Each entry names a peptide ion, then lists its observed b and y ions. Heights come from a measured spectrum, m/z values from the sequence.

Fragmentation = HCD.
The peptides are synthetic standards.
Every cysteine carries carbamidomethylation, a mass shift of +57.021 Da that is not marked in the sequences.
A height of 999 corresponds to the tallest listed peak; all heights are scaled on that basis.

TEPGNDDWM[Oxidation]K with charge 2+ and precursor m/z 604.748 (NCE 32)
picco 489.703: 999 (y8^2)
picco 978.399: 290 (y8)
picco 231.098: 220 (b2)
picco 881.346: 170 (y7)
picco 480.228: 100 (y3)
picco 595.254: 60 (y4)
picco 824.324: 60 (y6)
picco 147.113: 50 (y1)
picco 294.148: 50 (y2)
picco 710.281: 30 (y5)

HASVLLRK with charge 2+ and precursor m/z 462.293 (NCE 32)
picco 715.482: 999 (y6)
picco 209.103: 939 (b2)
picco 786.520: 769 (y7)
picco 147.113: 360 (y1)
picco 389.240: 180 (b7^2)
picco 628.450: 130 (y5)
picco 529.382: 90 (y4)
picco 296.135: 50 (b3)
picco 395.204: 50 (b4)
picco 393.763: 40 (y7^2)
picco 416.298: 40 (y3)
picco 508.288: 40 (b5)
picco 303.214: 30 (y2)

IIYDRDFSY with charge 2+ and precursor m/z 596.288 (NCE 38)
picco 965.400: 999 (y7)
picco 802.337: 300 (y6)
picco 1078.484: 200 (y8)
picco 687.310: 170 (y5)
picco 182.081: 160 (y1)
picco 227.175: 80 (b2)
picco 269.113: 70 (y2)
picco 776.394: 70 (b6)
picco 923.462: 20 (b7)
picco 1010.494: 20 (b8)

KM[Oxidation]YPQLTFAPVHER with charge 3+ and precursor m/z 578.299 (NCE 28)
picco 637.342: 999 (y5)
picco 319.174: 375 (y5^2)
picco 855.447: 312 (y7)
picco 708.379: 270 (y6)
picco 664.312: 229 (b5)
picco 439.726: 166 (b7^2)
picco 956.495: 166 (y8)
picco 354.693: 146 (y6^2)
picco 777.396: 146 (b6)
picco 878.444: 125 (b7)
picco 175.119: 104 (y1)
picco 332.660: 104 (b5^2)
picco 441.220: 104 (y3)
picco 715.368: 104 (b12^2)
picco 540.289: 83 (y4)
picco 647.849: 83 (y11^2)
picco 428.227: 62 (y7^2)
picco 439.201: 62 (b3)
picco 548.778: 62 (b9^2)
picco 729.380: 62 (y12^2)
picco 1025.512: 62 (b8)
picco 1096.550: 62 (b9)
picco 304.162: 42 (y2)
picco 389.202: 42 (b6^2)
picco 478.751: 42 (y8^2)
picco 535.293: 42 (y9^2)
picco 802.898: 42 (y13^2)
picco 276.138: 21 (b2)
picco 513.260: 21 (b8^2)
picco 1069.579: 21 (y9)
picco 1294.690: 21 (y11)

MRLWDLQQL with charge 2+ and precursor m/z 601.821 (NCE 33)
picco 702.339: 999 (b5)
picco 943.482: 609 (b7)
picco 815.423: 509 (b6)
picco 587.312: 170 (b4)
picco 915.493: 170 (y7)
picco 132.102: 100 (y1)
picco 260.160: 100 (y2)
picco 1071.540: 90 (b8)
picco 288.149: 80 (b2)
picco 351.673: 50 (b5^2)
picco 401.233: 40 (b3)
picco 408.215: 40 (b6^2)
picco 536.274: 30 (b8^2)

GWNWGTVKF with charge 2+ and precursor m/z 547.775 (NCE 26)
picco 851.441: 999 (y7)
picco 166.086: 969 (y1)
picco 244.108: 689 (b2)
picco 393.250: 490 (y3)
picco 551.319: 460 (y5)
picco 737.398: 380 (y6)
picco 294.181: 350 (y2)
picco 358.151: 230 (b3)
picco 929.463: 150 (b8)
picco 494.297: 80 (y4)
picco 519.264: 80 (y8^2)
picco 426.224: 70 (y7^2)
picco 801.368: 70 (b7)
picco 544.230: 60 (b4)

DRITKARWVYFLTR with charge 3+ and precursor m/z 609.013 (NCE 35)
picco 175.119: 999 (y1)
picco 699.382: 470 (y5)
picco 720.909: 353 (y11^2)
picco 777.451: 353 (y12^2)
picco 421.254: 235 (b7^2)
picco 718.893: 235 (b11^2)
picco 984.530: 235 (y7)
picco 536.319: 176 (y4)
picco 645.359: 176 (b10^2)
picco 798.451: 176 (y6)
picco 272.135: 117 (b2)
picco 670.385: 117 (y10^2)
picco 775.436: 117 (b12^2)
picco 825.959: 117 (b13^2)
picco 389.251: 59 (y3)
picco 606.338: 59 (y9^2)
picco 614.362: 59 (b5)